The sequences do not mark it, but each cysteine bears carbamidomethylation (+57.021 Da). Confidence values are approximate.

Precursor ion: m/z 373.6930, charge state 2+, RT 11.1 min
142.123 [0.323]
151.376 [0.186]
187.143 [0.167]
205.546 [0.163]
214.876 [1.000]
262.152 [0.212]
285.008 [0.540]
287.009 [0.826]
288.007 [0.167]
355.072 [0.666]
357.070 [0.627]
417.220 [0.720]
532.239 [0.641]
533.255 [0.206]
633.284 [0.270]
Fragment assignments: 417.220 (y(4)) | 532.239 (y(5)) | 633.284 (y(6)) | 187.143 (a(2))
Peptide matches: {"LTDGQGR": "98%"}
Calculated monoisotopic mass: 745.3719 Da
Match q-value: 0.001
Protein match: ATP-dependent Clp protease ATP-binding subunit ClpC1 (clpC1, P9WPC9)
Position in protein: 647-653
Protein's organism: Mycobacterium tuberculosis
Measured neutral mass: 745.371 Da

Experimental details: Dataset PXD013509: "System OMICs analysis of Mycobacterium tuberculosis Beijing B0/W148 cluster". organism=Mycobacterium tuberculosis. The sample: material: cells; medium: Middlebrook 7H9 with OADC; extract: whole-cell lysate, in-gel trypsin digest. The proteins were cleaved with trypsin. What were the spectra measured on? Q Exactive.